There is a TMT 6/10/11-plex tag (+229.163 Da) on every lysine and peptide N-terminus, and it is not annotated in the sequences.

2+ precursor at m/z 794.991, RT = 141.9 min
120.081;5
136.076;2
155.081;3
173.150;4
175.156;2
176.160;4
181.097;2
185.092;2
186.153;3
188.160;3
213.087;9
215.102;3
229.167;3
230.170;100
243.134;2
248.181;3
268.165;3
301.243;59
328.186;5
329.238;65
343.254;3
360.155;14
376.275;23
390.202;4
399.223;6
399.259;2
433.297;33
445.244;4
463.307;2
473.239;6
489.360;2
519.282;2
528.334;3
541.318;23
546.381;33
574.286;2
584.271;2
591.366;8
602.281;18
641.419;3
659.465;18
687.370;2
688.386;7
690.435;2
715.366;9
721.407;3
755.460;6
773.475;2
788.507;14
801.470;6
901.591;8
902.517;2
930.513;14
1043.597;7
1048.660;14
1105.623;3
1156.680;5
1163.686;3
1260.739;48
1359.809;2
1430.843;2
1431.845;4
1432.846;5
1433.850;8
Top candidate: VPDFLEILGK [99%]
Modifications: only the fixed ones
Elemental formula: C70[13C]8H127N13[15N]2O19
Bonds covered: 9 of 9
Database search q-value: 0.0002
Peaks accounted for: 120.081 is imm(F) | 185.092 is internal PD-28 | 213.087 is internal PD | 230.170 is intact tag | 243.134 is internal LE | 301.243 is a1 | 329.238 is b1 | 360.155 is internal PDF | 376.275 is y1 | 390.202 is internal FLE | 433.297 is y2 | 473.239 is internal PDFL | 541.318 is b3 | 546.381 is y3 | 602.281 is internal PDFLE | 659.465 is y4 | 688.386 is b4 | 715.366 is internal PDFLEI | 773.475 is a5 | 788.507 is y5 | 801.470 is b5 | 901.591 is y6 | 902.517 is a6 | 930.513 is b6 | 1043.597 is b7 | 1048.660 is y7 | 1156.680 is b8 | 1163.686 is y8 | 1260.739 is y9

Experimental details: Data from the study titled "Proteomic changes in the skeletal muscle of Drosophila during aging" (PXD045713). In terms of species, the sample is from Drosophila melanogaster. Sample details: run type: fraction series; strain: w1118; material: thorax (skeletal muscle), male; mixed conditions: age 1 week and 8 weeks; fraction: 12. The enzyme used for digestion was trypsin. Run on Orbitrap Fusion, fragmented with HCD.